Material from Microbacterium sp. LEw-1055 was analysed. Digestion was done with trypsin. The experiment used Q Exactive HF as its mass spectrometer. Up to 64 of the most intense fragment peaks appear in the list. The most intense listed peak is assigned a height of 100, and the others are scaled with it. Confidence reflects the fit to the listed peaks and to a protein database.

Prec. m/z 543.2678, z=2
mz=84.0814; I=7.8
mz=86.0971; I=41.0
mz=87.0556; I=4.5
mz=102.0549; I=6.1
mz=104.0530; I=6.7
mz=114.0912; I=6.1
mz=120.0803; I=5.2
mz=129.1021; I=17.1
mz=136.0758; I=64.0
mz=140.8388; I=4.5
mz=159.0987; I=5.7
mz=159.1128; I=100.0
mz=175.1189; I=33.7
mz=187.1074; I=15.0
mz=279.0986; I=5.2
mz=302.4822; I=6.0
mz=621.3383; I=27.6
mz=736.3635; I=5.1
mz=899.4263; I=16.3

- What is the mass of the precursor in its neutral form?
  Result 1084.521 Da; calc: (m/z − 1.00728) × 2.

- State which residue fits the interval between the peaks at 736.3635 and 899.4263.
  With a residue mass of 163.0633, tyrosine (Y) matches the gap of 163.0628.

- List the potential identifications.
  SVYDAFVER
Est. probability: 0.99
Next best: n/a

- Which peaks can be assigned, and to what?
  159.11	a2
136.08	Y immonium
175.12	y1
621.34	y5
899.43	y7
187.11	b2
102.05	E immonium
279.10	internal YD
120.08	F immonium
736.36	y6